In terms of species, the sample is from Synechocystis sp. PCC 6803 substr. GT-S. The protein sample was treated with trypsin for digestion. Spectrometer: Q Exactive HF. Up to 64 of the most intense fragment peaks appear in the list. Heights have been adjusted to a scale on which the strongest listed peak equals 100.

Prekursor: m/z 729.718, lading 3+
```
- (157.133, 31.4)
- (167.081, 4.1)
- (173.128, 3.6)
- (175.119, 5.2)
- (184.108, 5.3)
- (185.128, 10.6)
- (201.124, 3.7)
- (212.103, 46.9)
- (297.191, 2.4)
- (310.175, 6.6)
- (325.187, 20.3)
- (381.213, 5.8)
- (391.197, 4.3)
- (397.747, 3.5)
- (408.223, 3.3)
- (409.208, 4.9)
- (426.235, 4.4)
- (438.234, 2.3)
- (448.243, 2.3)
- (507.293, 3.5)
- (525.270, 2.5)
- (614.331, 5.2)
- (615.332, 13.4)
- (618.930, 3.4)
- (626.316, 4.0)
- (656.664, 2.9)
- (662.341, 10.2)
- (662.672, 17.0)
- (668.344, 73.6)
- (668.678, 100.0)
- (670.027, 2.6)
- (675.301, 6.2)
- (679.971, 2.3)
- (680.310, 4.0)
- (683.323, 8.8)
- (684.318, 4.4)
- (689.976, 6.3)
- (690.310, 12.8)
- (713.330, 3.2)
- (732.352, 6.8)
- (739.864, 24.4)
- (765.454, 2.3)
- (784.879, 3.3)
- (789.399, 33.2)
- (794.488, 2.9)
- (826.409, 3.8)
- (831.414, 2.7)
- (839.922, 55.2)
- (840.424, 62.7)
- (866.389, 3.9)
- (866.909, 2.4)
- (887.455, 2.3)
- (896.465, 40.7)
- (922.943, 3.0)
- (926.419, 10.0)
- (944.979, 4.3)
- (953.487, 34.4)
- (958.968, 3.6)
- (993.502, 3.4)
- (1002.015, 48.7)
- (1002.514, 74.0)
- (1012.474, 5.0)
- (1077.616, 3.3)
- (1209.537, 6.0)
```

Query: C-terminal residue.
Lysine (K).

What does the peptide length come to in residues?
The peptide is 21 residues long.

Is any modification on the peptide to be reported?
No modification to report.

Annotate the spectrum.
y2 at 310.175 | y3 at 381.213 | y4 at 438.234 | y5 at 525.270 | y6 at 626.316 | y9 at 926.419 | y12 at 1209.537 | y13++ at 683.323 | y14++ at 739.864 | y15++ at 789.399 | y16++ at 839.922 | y17++ at 896.465 | y18++ at 953.487 | y19++ at 1002.015 | y19+++ at 668.344 | b2 at 185.128 | y16-NH3++ at 831.414 | y17-H2O++ at 887.455 | y18-NH3++ at 944.979 | y19-NH3++ at 993.502 | a2 at 157.133 | int. IPN at 325.187 | int. PNLT at 426.235 | y19+++ 13C at 668.678 | y16++ 13C at 840.424 | y19++ 13C at 1002.514

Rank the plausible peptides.
AIPNLTVIRPADGNETSGAYK
Certainty: confident